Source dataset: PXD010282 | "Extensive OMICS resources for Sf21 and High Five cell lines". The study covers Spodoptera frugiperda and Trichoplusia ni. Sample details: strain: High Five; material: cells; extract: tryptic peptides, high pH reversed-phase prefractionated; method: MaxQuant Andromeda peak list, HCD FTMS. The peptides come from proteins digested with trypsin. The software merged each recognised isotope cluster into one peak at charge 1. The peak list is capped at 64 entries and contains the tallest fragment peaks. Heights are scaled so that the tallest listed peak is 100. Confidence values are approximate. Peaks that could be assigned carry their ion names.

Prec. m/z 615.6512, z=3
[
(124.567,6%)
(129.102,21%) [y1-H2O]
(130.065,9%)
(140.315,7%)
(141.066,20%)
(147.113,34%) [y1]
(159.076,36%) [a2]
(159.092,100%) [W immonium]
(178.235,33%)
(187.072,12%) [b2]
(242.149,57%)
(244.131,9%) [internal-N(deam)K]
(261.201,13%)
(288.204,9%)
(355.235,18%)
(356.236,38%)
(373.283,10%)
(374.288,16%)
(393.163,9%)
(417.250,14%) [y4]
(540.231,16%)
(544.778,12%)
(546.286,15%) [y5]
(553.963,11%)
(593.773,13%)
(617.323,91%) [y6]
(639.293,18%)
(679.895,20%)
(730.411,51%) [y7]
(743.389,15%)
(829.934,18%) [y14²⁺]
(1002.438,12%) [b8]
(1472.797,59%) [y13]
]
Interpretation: GEWN(deam)KKEELLAEQAAK
Match confidence: strong
Molecular formula: C81H129N21O28
Calculated mass: 1843.9316 Da
Precursor mass error: +0.1 ppm
Cleavages seen: 8 of 15
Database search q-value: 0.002
Neutral mass: 1843.932 Da
Order not shown by the fragments: G1-E2, N4-E8, Q13-A15